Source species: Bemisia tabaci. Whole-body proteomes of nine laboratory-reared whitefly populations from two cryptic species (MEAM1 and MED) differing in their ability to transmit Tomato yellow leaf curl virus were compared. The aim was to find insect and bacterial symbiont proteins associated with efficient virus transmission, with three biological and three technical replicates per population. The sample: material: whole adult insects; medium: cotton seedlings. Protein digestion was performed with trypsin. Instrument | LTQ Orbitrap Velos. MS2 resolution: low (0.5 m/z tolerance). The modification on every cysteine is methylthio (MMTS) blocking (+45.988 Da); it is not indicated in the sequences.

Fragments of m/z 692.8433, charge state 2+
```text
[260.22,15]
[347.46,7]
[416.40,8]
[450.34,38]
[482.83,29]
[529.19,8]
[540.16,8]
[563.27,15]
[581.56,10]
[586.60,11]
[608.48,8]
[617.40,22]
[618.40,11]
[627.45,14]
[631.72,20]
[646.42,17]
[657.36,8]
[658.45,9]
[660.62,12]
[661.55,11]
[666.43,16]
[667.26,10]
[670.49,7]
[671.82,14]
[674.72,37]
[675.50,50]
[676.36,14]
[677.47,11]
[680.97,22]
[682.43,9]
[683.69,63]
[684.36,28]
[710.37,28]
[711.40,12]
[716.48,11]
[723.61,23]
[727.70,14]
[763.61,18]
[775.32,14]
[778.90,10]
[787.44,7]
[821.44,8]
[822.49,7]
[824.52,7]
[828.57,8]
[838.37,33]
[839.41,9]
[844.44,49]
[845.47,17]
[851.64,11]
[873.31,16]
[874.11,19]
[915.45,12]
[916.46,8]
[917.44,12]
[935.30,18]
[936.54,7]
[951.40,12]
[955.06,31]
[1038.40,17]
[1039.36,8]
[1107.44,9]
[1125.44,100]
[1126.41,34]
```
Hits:
  MQSSLQFISESK | 0.99
Modified residues: none
Molecular formula: C59H97N15O21S
Theoretical neutral mass: 1383.6704 Da
Precursor mass error: +1.2 ppm
Cleavages seen: 8 of 11
Source protein: Integrin alpha-PS2 (BEMITA_LOCUS5559, A0A9P0G3L1)
Position in protein: 545-556
Species: Bemisia tabaci
Residues the ladder does not order: S9-K12
What each peak is:
450.34	y(4)
563.27	y(5)
710.37	y(6)
838.37	y(7)
951.40	y(8)
1038.40	y(9)
1125.44	y(10)
627.45	y(11)++
260.22	b(2)
675.50	b(6)
935.30	b(8)
821.44	y(7)-NH3
529.19	b(5)-H2O
657.36	b(6)-H2O
917.44	b(8)-H2O
683.69	parent-H2O++
676.36	b(6) M+1
711.40	y(6) M+1
839.41	y(7) M+1
1039.36	y(9) M+1
1126.41	y(10) M+1